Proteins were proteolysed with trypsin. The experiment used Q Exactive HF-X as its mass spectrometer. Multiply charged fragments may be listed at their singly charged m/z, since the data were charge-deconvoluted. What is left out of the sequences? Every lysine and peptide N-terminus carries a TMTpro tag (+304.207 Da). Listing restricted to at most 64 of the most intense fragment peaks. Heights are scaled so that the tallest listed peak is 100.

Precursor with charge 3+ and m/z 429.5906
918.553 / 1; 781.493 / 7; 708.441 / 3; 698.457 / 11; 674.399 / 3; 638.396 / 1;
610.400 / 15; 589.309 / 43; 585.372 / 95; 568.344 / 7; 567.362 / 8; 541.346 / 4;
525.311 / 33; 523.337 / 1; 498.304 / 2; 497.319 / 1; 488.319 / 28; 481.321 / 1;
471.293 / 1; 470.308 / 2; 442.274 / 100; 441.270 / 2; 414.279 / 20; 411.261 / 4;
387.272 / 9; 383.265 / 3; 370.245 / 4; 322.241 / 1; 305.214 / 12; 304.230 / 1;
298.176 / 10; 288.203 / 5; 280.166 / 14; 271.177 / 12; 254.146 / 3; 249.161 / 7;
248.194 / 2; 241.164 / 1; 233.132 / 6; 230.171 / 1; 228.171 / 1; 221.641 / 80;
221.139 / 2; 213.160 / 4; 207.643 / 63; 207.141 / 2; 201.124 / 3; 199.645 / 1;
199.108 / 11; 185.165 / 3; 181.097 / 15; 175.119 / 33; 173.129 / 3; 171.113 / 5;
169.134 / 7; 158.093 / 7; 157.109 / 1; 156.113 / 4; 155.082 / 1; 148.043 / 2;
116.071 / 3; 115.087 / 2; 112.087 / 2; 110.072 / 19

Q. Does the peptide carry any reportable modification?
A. Yes, oxidation on M2.

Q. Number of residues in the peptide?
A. Number of residues: 8.

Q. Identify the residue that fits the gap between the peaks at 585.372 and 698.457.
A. Difference 113.085, in line with leucine or isoleucine (L/I) (residue mass 113.084).

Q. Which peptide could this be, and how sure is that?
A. HM[Oxidation]LPTVLR
Certainty: 99%

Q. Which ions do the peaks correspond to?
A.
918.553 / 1 ?; 781.493 / 7 y7-64; 708.441 / 3 ?; 698.457 / 11 y6; 674.399 / 3 a3; 638.396 / 1 b3-64;
610.400 / 15 ?; 589.309 / 43 b2; 585.372 / 95 y5; 568.344 / 7 y5-17; 567.362 / 8 y5-18; 541.346 / 4 ?;
525.311 / 33 b2-64; 523.337 / 1 ?; 498.304 / 2 ?; 497.319 / 1 ?; 488.319 / 28 y4; 481.321 / 1 ?;
471.293 / 1 y4-17; 470.308 / 2 y4-18; 442.274 / 100 b1; 441.270 / 2 ?; 414.279 / 20 a1; 411.261 / 4 internal LPTV;
387.272 / 9 y3; 383.265 / 3 ?; 370.245 / 4 y3-17; 322.241 / 1 ?; 305.214 / 12 cleaved tag; 304.230 / 1 ?;
298.176 / 10 internal PTV; 288.203 / 5 y2; 280.166 / 14 internal PTV-18; 271.177 / 12 y2-17; 254.146 / 3 ?; 249.161 / 7 ?;
248.194 / 2 ?; 241.164 / 1 ?; 233.132 / 6 ?; 230.171 / 1 ?; 228.171 / 1 ?; 221.641 / 80 b1^2;
221.139 / 2 ?; 213.160 / 4 internal VL; 207.643 / 63 ?; 207.141 / 2 ?; 201.124 / 3 internal TV; 199.645 / 1 ?;
199.108 / 11 internal PT; 185.165 / 3 internal VL-28; 181.097 / 15 internal PT-18; 175.119 / 33 y1; 173.129 / 3 internal TV-28; 171.113 / 5 internal PT-28;
169.134 / 7 ?; 158.093 / 7 y1-17; 157.109 / 1 y1-18; 156.113 / 4 ?; 155.082 / 1 ?; 148.043 / 2 ?;
116.071 / 3 ?; 115.087 / 2 ?; 112.087 / 2 Imm-R-17; 110.072 / 19 Imm-H